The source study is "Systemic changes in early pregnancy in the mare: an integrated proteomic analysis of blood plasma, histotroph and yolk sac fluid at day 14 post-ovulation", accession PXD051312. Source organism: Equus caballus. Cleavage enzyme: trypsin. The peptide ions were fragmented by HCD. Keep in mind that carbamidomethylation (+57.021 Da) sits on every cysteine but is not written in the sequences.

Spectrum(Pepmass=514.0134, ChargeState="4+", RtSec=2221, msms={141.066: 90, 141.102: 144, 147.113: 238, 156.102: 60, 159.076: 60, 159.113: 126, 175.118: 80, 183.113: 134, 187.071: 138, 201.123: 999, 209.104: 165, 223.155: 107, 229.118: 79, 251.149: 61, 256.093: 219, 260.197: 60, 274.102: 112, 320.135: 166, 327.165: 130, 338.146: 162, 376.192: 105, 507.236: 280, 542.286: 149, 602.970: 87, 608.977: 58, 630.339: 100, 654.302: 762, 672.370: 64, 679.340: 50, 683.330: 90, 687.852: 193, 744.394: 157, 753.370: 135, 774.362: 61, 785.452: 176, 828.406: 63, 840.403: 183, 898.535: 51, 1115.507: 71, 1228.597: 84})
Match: DLEAHIDTANKNRDEAIK (prob. 90%)
Modified residues: none; Elemental formula: C85H141N27O32; Mass error: +0.4 ppm; Explained intensity: 39%; Bonds covered: 7 of 17; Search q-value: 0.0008; Source protein: Myosin-9 (MYH9, F6X485); Taxon: Equus caballus; Measured neutral mass: 2052.024 Da; Order not fixed by the main ion series: D1-L2, E3-A4, T8-A16
Assignments: y1 at 147.113, a2 at 201.123, b2 at 229.118, y2 at 260.197, EAH-H2O internal at 320.135, EAH internal at 338.146, y14+++ at 542.286, y16+++ at 608.977, y11++ at 630.339, b6 at 679.340, y12++ at 687.852, y13++ at 744.394